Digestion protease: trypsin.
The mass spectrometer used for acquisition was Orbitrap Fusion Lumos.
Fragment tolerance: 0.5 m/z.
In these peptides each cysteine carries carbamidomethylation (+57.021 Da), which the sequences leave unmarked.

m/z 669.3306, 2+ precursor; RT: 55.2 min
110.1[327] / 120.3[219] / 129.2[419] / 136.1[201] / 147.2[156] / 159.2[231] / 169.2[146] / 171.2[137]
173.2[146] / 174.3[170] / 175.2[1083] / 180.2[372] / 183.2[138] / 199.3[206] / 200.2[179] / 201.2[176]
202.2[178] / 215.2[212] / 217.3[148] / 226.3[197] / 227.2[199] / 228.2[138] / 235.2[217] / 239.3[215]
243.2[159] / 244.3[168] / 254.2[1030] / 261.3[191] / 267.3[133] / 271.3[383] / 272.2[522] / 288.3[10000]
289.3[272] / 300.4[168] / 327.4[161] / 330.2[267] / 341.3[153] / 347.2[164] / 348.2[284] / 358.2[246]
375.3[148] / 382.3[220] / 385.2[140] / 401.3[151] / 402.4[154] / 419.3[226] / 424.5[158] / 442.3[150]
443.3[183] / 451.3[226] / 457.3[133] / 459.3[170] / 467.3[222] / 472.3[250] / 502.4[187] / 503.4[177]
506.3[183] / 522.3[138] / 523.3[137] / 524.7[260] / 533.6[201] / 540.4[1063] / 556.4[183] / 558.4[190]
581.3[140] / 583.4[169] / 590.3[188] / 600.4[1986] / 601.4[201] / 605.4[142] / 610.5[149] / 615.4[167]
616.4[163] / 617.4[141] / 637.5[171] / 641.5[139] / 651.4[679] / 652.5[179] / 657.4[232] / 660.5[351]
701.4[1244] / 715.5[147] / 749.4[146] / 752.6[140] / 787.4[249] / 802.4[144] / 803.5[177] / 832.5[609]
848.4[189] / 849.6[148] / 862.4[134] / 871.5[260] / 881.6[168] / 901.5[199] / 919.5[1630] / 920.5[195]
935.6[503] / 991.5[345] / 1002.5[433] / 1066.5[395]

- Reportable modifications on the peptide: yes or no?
  Yes, namely oxidation on M4.

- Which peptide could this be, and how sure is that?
  1. ASLM[+15.9949]SMTPTLNR [99%]

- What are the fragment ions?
  175.2,y1
289.3,y2
600.4,y5
701.4,y6
832.5,y7
919.5,y8
1066.5,y9
159.2,b2
419.3,b4
271.3,y2-H2O
254.2,b3-H2O
660.5,parent-H2O++
601.4,y5 M+1
920.5,y8 M+1

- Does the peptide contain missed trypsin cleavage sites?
  Zero missed sites.

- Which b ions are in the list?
  b2 and b4.

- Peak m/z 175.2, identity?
  m/z 175.2 is identified as y1, representing the last residue (R), charge 1+.